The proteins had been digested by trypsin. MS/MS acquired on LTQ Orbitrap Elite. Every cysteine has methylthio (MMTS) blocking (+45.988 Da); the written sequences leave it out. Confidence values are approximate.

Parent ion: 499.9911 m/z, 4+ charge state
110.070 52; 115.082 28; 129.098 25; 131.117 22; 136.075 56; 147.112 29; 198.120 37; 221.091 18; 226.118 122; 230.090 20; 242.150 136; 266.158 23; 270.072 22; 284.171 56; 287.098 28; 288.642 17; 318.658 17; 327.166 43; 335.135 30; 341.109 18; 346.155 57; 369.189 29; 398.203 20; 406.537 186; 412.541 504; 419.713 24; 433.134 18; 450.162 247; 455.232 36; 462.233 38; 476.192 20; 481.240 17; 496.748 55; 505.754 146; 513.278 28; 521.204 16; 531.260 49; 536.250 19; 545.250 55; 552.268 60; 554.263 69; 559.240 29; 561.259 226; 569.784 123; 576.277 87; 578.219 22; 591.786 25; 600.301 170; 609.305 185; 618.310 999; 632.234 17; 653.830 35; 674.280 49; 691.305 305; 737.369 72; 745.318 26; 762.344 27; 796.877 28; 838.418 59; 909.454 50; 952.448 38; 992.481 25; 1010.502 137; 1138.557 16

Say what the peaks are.
147.112 y1 | 284.171 y2 | 513.278 y4 | 737.369 y6 | 369.189 y6^2 | 838.418 y7 | 419.713 y7^2 | 909.454 y8 | 455.232 y8^2 | 1010.502 y9 | 505.754 y9^2 | 1138.557 y10 | 569.784 y10^2 | 618.310 y11^2 | 412.541 y11^3 | 653.830 y12^2 | 796.877 y15^2 | 242.150 b2 | 462.233 b4 | 576.277 b5 | 691.305 b6 | 762.344 b7 | 992.481 y9-H2O | 496.748 y9-H2O^2 | 609.305 y11-H2O^2 | 674.280 b6-NH3 | 745.318 b7-NH3 | 221.091 internal YG | 226.118 internal PQ | 287.098 internal GND | 327.166 internal PQT | 335.135 internal YGN | 398.203 internal APQT | 450.162 internal YGND | 110.070 H immonium | 136.075 Y immonium

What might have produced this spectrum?
IQYGNDAPQTATHSTQHK (99%)